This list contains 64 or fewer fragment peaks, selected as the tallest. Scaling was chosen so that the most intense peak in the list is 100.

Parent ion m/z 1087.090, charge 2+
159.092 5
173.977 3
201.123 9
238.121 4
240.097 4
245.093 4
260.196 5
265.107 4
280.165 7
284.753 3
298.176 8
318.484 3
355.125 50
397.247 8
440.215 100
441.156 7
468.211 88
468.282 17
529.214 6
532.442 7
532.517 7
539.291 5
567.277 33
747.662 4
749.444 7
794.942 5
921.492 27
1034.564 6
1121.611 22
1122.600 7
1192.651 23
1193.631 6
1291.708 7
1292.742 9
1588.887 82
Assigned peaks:
260.196: y2
749.444: y7
921.492: y9
1034.564: y10
1121.611: y11
1192.651: y12
1291.708: y13
1588.887: y16
794.942: y16++
240.097: b2-H2O
355.125: b3-H2O
468.211: b4-H2O
567.277: b5-H2O
201.123: internal SL
280.165: internal PSL-H2O
298.176: internal PSL
397.247: internal IVPS
468.282: internal PSLVA
Top candidate: Q[Deamidated]QDIVPSLVASIGDTTSSLLK
Probability: 0.45
Close rivals: QQDIVPSLVASIGDTTSSLLK isolated at M+1 [0.35]; QQ[Deamidated]DIVPSLVASIGDTTSSLLK [0.05]
Protein's organism: Homo sapiens
Measured neutral mass: 2172.165 Da

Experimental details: The sample is from Homo sapiens. Experimental condition: material: erythroid cells differentiated from umbilical cord blood; fraction: SCX fraction 4; method: label-free, Q Exactive. Peptides were generated by digestion with trypsin. Dissociation method: HCD.